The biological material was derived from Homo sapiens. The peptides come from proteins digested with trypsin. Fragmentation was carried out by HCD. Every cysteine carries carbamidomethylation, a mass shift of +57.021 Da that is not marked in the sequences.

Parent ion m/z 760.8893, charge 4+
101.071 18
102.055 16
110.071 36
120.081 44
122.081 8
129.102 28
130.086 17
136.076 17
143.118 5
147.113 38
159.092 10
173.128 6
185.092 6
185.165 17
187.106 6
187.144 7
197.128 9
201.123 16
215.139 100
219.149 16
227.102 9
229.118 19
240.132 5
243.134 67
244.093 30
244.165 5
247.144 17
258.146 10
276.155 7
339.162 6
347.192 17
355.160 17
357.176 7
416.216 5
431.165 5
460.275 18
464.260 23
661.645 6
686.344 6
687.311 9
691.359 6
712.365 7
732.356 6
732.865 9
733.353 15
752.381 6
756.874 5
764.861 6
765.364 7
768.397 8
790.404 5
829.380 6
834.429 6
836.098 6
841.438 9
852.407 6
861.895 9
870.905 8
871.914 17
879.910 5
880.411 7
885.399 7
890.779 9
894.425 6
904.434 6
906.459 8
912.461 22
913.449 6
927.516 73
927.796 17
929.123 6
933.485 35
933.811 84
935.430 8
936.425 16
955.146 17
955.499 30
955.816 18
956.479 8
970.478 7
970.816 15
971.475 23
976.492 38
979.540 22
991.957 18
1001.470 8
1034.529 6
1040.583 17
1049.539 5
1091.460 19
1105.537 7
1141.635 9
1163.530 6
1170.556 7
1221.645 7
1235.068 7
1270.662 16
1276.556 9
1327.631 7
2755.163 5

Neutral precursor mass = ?
Take the m/z, subtract 1.00728, multiply what remains by 4, and you get 3039.528 Da.

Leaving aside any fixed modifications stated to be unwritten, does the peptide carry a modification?
Yes. Modification entry: oxidation on M4.

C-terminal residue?
K, lysine.

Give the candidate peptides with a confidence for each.
#1 IEEM(ox)AEQERFLLHQETLPEQLLAEK: 99%

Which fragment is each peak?
y1+ 147.113, y2+ 276.155, y3+ 347.192, y4+ 460.275, y8+ 927.516, y8++ 464.260, y9+ 1040.583, y10+ 1141.635, y13++ 768.397, y21+++ 841.438, y23+++ 933.485, y24+++ 976.492, b2+ 243.134, b19++ 1170.556, y1-H2O+ 129.102, y1-NH3+ 130.086, y2-H2O+ 258.146, y12-NH3++ 691.359, b16-H2O++ 991.957, a2+ 215.139, internal PEQ 355.160, Q immonium 101.071, E immonium 102.055, H immonium 110.071, F immonium 120.081, y23+++ iso1 933.811

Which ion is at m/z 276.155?
Ion y2+ is the peak at m/z 276.155: the last 2 residues (EK), charge 1+.